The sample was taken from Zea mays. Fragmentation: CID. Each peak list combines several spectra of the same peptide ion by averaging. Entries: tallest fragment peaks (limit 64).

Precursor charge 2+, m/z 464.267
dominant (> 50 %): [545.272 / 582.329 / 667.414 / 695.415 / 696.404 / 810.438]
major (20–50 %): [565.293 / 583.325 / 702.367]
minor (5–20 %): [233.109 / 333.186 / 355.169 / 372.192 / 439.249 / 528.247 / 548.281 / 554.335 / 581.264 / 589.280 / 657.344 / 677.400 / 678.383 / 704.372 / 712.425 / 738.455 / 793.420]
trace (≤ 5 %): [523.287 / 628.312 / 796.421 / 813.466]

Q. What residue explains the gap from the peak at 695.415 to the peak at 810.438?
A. The gap equals 115.023 and corresponds to aspartate (D), which has a residue mass of 115.027.

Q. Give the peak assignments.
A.
233.11	y2
712.43	y6
813.47	y7
372.19	b3
582.33	b5
695.42	b6
810.44	b7
355.17	b3-NH3
565.29	b5-NH3
677.40	b6-H2O
678.38	b6-NH3
793.42	b7-NH3
554.34	a5
667.41	a6
439.25	internal-PLLD
583.33	b5 13C

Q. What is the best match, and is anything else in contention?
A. NTRPLLDV
Est. probability: 99%
Also possible: n/a